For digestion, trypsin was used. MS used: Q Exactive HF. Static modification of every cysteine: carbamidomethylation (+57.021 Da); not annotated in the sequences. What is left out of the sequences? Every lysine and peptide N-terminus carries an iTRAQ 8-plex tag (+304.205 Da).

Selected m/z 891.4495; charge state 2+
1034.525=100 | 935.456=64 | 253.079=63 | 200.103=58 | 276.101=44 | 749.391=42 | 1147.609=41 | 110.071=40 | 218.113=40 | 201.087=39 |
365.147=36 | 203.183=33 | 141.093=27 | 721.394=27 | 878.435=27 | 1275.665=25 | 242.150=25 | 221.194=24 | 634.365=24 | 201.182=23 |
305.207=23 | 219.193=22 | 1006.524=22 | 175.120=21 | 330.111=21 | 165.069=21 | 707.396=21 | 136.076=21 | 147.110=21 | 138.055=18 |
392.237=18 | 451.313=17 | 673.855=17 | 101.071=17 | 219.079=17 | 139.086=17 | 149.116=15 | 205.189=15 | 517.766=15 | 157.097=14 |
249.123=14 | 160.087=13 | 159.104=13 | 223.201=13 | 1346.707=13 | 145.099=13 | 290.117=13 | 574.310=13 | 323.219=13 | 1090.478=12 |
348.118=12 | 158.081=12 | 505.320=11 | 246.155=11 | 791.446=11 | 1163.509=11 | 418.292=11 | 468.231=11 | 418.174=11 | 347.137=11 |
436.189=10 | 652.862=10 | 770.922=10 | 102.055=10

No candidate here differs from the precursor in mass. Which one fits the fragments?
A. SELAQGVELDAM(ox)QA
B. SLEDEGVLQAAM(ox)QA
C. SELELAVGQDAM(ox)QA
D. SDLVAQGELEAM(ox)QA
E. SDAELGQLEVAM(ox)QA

Choice B (SLEDEGVLQAAM(ox)QA). b and y ions with a match: 6 for A, 13 for B, 6 for C, 5 for D and 5 for E.

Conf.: 0.99
Interpreted peaks: b7 1034.525, b6 935.456, y2-H2O 200.103, b4 749.391, b8 1147.609, y2 218.113, y2-NH3 201.087, y3 365.147, a4 721.394, b5 878.435, b9 1275.665, b3 634.365, a7 1006.524, b1 392.237, Imm-Q 101.071, b10 1346.707, AAM(ox) internal 290.117, y3-NH3 348.118, b2 505.320, y4-H2O 418.174, y3-H2O 347.137, y4 436.189, Imm-E 102.055